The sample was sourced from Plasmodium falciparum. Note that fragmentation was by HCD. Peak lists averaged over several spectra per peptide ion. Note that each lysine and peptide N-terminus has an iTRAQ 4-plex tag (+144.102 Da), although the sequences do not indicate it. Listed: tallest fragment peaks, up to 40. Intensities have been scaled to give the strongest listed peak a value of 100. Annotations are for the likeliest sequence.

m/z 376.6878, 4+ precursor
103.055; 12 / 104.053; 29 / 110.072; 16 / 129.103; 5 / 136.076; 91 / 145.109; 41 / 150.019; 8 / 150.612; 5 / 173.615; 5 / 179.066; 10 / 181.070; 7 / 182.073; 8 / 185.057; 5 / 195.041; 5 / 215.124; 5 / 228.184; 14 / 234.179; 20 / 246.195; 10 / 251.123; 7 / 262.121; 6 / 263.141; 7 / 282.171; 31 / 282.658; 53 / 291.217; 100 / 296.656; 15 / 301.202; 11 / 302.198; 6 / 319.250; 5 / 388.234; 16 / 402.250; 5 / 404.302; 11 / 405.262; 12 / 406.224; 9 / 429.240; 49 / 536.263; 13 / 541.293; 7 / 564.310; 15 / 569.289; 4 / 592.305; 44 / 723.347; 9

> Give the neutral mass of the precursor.
Using (m/z − 1.00728) × 4, the mass is 1502.722 Da.

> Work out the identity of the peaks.
291.217 -> y1, 405.262 -> y2, 282.171 -> b1, 429.240 -> b2, 215.124 -> b2++, 592.305 -> b3, 296.656 -> b3++, 723.347 -> b4, 388.234 -> y2-NH3, 564.310 -> a3, 262.121 -> FN internal, 104.053 -> immonium M, 110.072 -> immonium H, 136.076 -> immonium Y, 145.109 -> cleaved tag

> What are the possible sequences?
HFYMFNDNK (firm)

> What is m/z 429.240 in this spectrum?
The peak at m/z 429.240 is assigned to b2, which represents the first 2 residues (HF), charge 1+.

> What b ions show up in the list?
b1, b2, b3 and b4.

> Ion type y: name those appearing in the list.
y1 and y2.